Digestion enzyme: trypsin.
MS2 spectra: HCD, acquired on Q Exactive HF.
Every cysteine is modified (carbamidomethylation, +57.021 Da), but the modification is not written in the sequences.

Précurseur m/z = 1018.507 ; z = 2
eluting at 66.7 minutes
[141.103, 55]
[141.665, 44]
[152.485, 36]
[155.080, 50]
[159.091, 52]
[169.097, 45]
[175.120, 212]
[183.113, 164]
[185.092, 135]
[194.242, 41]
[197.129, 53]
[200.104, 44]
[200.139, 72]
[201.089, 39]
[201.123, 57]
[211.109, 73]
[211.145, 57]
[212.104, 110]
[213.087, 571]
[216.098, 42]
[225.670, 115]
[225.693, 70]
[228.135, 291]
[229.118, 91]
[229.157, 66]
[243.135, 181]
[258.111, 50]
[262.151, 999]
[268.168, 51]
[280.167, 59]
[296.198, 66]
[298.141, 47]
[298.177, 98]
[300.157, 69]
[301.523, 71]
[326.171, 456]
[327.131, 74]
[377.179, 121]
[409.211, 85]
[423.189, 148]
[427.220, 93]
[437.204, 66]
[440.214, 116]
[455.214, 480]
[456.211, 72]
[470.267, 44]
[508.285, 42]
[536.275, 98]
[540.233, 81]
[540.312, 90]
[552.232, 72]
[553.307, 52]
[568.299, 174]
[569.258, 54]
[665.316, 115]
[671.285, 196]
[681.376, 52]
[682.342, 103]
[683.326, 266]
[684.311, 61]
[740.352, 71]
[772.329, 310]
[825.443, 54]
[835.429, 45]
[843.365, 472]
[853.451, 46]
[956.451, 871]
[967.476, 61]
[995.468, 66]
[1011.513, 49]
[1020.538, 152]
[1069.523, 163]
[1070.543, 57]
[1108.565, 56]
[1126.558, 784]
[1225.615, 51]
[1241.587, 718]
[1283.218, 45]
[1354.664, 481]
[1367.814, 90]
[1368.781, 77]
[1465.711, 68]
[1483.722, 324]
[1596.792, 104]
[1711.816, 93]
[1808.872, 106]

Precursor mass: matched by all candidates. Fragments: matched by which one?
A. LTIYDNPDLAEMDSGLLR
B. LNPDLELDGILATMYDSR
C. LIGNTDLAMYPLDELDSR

The answer is LNPDLELDGILATMYDSR, option B. b and y ions with a match: 1 for A, 20 for B and 3 for C.

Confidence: firm, 99%
Explained peaks: 175.120 [y_1]; 262.151 [y_2]; 377.179 [y_3]; 671.285 [y_5]; 772.329 [y_6]; 843.365 [y_7]; 956.451 [y_8]; 1069.523 [y_9]; 1126.558 [y_10]; 1241.587 [y_11]; 1354.664 [y_12]; 1483.722 [y_13]; 1596.792 [y_14]; 1711.816 [y_15]; 1808.872 [y_16]; 228.135 [b_2]; 440.214 [b_4]; 553.307 [b_5]; 682.342 [b_6]; 967.476 [b_9]; 1465.711 [y_13-H2O]; 211.109 [b_2-NH3]; 423.189 [b_4-NH3]; 536.275 [b_5-NH3]; 665.316 [b_6-NH3]; 200.139 [a_2]; 185.092 [int(PD-CO)]; 201.123 [int(DL-CO)]; 212.104 [int(NP)]; 213.087 [int(PD)]; 229.118 [int(DL)]; 243.135 [int(LE)]; 326.171 [int(PDL)]; 327.131 [int(NPD)]; 455.214 [int(PDLE)]; 568.299 [int(PDLEL)]; 683.326 [int(PDLELD)]